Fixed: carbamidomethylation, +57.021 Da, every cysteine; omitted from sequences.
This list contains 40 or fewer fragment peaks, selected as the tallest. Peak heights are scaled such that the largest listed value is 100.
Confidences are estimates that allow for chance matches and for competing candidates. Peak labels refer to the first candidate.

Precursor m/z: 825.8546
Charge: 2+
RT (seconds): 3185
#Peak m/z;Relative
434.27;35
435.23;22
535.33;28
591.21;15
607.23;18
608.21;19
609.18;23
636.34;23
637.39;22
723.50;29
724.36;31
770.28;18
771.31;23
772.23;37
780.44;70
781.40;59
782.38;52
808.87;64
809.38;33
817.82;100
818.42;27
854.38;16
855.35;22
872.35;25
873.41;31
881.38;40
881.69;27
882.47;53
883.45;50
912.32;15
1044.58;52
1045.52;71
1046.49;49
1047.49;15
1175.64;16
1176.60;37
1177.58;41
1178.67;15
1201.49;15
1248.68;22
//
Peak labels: y4 = 434.27, y5 = 535.33, b6 = 607.23, y6 = 636.34, y7 = 723.50, b7 = 770.28, y8 = 780.44, y9 = 881.38, y10 = 1044.58, y11 = 1175.64
ID: GTDMAMYTGSTTGTTR
Assignment confidence: high, 99%
Modified residues: none
Theoretical neutral mass: 1649.7025 Da
Explained intensity: 24%
Protein match: Uncharacterized protein (AB1Y20_020855, A0AB34JUR4)
Species: Prymnesium parvum
Precursor neutral mass: 1649.695 Da
Order not shown by the fragments: G1-A5, G13-R16

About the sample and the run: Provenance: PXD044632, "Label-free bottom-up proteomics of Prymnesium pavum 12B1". Derived from Prymnesium parvum. The sample: strain: 12B1; material: lyophilized cell pellet; extract: tryptic peptides (urea/SDS lysate). The enzyme used for digestion was trypsin. The peptide ions were fragmented by CID; the mass spectrometer was Orbitrap Fusion. Fragment m/z values are accurate only to about 0.5.